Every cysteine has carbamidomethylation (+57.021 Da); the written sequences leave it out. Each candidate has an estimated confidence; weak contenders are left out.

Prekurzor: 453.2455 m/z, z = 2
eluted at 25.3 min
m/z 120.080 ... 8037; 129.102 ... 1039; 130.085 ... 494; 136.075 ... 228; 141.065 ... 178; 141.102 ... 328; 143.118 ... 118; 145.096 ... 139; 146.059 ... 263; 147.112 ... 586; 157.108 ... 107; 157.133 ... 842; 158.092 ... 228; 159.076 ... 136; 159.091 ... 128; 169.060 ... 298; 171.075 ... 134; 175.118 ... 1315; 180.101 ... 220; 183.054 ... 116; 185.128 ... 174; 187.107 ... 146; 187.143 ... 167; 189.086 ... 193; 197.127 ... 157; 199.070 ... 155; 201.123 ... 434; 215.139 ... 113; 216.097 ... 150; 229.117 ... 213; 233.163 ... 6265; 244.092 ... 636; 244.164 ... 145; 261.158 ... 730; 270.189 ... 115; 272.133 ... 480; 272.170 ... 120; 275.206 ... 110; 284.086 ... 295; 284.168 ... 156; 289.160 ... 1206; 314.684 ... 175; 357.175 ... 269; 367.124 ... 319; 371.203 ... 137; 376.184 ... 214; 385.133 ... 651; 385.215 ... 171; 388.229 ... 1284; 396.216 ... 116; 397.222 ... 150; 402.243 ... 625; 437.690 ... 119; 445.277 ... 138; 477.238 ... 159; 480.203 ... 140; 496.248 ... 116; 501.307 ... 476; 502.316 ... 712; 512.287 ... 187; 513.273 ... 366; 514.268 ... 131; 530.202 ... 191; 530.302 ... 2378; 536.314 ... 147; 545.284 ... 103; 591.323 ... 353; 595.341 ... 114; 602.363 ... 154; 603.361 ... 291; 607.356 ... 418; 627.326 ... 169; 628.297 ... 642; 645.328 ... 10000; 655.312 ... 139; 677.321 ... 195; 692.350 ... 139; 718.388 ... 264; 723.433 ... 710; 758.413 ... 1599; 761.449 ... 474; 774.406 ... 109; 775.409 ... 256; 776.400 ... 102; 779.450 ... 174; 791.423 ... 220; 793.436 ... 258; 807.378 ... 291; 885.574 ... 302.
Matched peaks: y1 +R = 175.118; y2 +N = 289.160; y3 +L = 402.243; y4 +Q = 530.302; y5 +D = 645.328; y6 +I = 758.413; b2 +FI = 261.158; b3 +D = 376.184; y1-H2O = 157.108; y1-NH3 = 158.092; y2-NH3 = 272.133; y3-NH3 = 385.215; y4-NH3 = 513.273; y5-NH3 = 628.297; a2 = 233.163; internal ID-CO = 201.123; internal DQ-CO = 216.097; internal ID = 229.117; internal DQ = 244.092; internal IDQ = 357.175; Imm-F = 120.080
Ranked matches:
#1 FIDQLNR [0.99]
PTMs: none | Precursor mass error: -0.2 ppm | Matched intensity: 67% | Backbone bonds with an ion: 6 of 6 | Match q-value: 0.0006 | Species: Caenorhabditis elegans | Order not fixed by the main ion series: none

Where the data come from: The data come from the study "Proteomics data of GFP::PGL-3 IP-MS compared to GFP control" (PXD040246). Derived from Caenorhabditis elegans. Recorded for this sample: material: embryos; treatment: heat stress (26 °C); extract: GFP-Trap immunoprecipitation. The proteins had been digested by trypsin. Recorded with HCD fragmentation (instrument: Orbitrap Exploris 480).